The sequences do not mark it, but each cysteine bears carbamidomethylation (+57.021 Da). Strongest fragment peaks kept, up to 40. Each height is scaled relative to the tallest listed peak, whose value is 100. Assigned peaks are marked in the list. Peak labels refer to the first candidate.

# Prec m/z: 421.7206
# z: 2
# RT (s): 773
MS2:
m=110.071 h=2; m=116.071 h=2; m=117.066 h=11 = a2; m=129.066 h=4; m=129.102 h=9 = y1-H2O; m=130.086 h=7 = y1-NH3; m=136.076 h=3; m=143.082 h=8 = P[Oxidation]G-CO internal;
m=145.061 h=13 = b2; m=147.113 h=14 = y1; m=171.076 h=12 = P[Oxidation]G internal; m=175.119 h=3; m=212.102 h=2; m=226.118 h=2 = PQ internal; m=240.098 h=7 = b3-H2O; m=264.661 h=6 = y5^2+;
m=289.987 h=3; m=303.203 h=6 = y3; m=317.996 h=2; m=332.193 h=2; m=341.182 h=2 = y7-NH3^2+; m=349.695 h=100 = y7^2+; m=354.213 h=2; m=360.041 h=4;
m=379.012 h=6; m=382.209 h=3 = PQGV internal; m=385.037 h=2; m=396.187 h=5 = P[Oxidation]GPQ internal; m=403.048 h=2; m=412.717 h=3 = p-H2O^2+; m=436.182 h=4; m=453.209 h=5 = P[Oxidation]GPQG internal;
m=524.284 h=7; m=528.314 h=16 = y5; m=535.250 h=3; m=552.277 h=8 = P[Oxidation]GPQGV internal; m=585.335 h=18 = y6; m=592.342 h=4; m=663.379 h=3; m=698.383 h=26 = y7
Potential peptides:
- GSP[Oxidation]GPQGVK (90%)
Chemical formula: C35H59N11O13
From protein: Collagen alpha-1(III) chain (COL3A1, P02461)
Species: Homo sapiens

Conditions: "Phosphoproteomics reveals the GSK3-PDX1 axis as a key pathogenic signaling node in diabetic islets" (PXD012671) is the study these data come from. Species in the dataset: Homo sapiens and Mus musculus. Recorded for this sample: material: pancreatic islets. Proteins were cut into peptides with trypsin. MS2 spectra: HCD, acquired on Q Exactive.